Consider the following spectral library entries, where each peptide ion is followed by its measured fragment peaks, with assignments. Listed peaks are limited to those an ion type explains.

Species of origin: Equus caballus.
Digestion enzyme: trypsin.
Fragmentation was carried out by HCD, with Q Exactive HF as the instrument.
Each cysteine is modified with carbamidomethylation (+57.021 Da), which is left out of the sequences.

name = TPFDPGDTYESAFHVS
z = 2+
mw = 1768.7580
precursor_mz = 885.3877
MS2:
(171.113,33) (a2)
(199.109,27) (b2)
(342.178,25) (y3)
(346.173,15) (b3)
(360.155,53) (internal-PFD)
(461.203,86) (b4)
(647.303,16) (y6)
(655.287,21) (y12²⁺)
(783.328,16) (b14²⁺)
(834.848,14) (y15²⁺)
(1040.452,16) (y9)
(1105.465,25) (b10-H2O)
(1309.569,100) (y12)
(1571.641,13) (y14)
Confidence: confident, 99%

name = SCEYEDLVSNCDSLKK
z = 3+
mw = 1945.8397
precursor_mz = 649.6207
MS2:
(220.075,33) (a2)
(248.070,80) (b2)
(275.208,22) (y2)
(358.161,17) (internal-EDL)
(377.112,32) (b3)
(408.140,37) (internal-YED)
(475.324,20) (y4)
(476.230,11) (y8²⁺)
(521.221,9) (internal-YEDL)
(537.182,16) (internal-EYED)
(540.178,8) (b4)
(590.349,13) (y5)
(750.381,18) (y6)
(784.244,16) (b6)
(864.427,21) (y7)
(934.435,15) (y8-NH3)
(935.439,17) (y8-NH3 M+1)
(951.457,100) (y8)
(1050.527,30) (y9)
(1278.632,8) (y11)
Confidence: confident, 99%